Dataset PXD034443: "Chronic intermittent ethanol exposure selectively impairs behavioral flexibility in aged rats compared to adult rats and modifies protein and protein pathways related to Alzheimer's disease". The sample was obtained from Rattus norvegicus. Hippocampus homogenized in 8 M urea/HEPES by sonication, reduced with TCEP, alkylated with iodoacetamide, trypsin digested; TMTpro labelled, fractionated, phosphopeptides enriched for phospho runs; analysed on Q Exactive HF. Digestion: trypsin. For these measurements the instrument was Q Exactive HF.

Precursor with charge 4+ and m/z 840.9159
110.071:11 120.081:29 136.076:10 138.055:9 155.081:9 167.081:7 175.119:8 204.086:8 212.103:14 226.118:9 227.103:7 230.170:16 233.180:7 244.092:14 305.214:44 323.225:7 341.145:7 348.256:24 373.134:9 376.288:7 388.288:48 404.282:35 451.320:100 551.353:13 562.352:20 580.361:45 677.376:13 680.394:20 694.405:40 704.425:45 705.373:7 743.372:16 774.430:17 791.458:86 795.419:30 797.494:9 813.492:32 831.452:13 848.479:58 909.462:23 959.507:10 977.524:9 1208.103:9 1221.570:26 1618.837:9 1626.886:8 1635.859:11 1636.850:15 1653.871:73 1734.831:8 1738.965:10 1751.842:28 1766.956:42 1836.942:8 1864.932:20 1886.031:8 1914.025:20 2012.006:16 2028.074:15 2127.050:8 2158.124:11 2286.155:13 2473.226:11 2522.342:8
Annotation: 451.320 is y_1 +K[TMTpro]; 580.361 is y_2 +E; 694.405 is y_3 +N; 791.458 is y_4 +P; 848.479 is y_5 +G; 977.524 is y_6 +E; 404.282 is b_1 +[TMTpro]-V; 551.353 is b_2 +F; 680.394 is b_3 +E; 795.419 is b_4 +D; 909.462 is b_5 +N; 1751.842 is b_9; 1864.932 is b_10 +L; 2012.006 is b_11 +F; 562.352 is y_2-H2O; 677.376 is y_3-NH3; 774.430 is y_4-NH3; 831.452 is y_5-NH3; 959.507 is y_6-H2O; 1221.570 is b_8-H3PO4; 1653.871 is b_9-H3PO4; 1734.831 is b_9-NH3; 1766.956 is b_10-H3PO4; 1914.025 is b_11-H3PO4; 2028.074 is b_12-H3PO4; 2286.155 is b_14-H3PO4; 1208.103 is b_15-H3PO4++; 376.288 is a_1; 1836.942 is a_10; 155.081 is internal GP; 212.103 is internal PN; 244.092 is internal NE; 341.145 is internal PNE; 373.134 is internal NEE; 120.081 is imm. F; 305.214 is cleaved tag
Best match: [TMTpro]-VFEDNS[Phospho]NEK[TMTpro]LFNEEEGPNEK[TMTpro] 0.99
Mods: a TMTpro tag on the N-terminus, phosphorylation on S6, a TMTpro tag on K9 and a TMTpro tag on K20
Elemental formula: C125[13C]21H226N29[15N]6O52P
Monoisotopic mass: 3359.6380 Da
Precursor error: -1.1 ppm
Matched intensity: 71%
Bond coverage: 14 of 19
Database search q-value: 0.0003